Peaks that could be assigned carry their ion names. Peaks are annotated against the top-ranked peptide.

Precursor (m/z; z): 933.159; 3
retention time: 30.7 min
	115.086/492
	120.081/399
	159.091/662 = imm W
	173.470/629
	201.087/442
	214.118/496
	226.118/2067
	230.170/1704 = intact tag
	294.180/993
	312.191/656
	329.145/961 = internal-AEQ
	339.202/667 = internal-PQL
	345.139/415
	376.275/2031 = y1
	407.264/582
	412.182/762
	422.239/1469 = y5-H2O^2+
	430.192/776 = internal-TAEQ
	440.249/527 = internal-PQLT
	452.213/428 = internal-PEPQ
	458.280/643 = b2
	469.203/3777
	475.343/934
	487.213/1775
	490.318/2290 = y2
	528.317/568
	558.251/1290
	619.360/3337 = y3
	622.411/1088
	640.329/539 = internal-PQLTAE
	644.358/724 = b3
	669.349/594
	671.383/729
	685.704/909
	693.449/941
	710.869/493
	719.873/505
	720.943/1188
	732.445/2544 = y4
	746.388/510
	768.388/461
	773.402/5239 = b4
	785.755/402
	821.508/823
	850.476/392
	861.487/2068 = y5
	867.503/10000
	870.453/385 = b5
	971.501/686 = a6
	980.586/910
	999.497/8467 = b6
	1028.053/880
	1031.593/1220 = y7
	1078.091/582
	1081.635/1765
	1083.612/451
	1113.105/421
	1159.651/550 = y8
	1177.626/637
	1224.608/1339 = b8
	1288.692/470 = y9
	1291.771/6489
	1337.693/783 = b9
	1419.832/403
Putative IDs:
#1 [TMT6plex]-VEWEPEPQLTAEQVAELENK[TMT6plex]: confident
Molecular formula: C119[13C]8H199N27[15N]2O41
Theoretical neutral mass: 2796.4587 Da
Matched intensity: 46%
Bonds covered: 15 of 19
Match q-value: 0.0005
Protein: NADH-ubiquinone oxidoreductase-like protein (CTHT_0029890, G0S8H4)
Location: 194-213
Protein's organism: Chaetomium thermophilum
Stretches of unproven order: V1-E2, P7-Q8, T10-A11, V14-A15

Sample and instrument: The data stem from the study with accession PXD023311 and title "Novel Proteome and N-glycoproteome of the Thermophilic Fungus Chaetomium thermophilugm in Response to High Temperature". Origin (species): Thermochaetoides thermophila. The sample: strain: CGMCC 3.17990; material: mycelium; medium: CCM medium; time: 3 days growth; temperature: 30, 50 and 55 °C mixed in one TMT set; fraction: 5. Cleavage enzyme: trypsin. The mass spectrometer used was Q Exactive Plus, with HCD as the fragmentation method.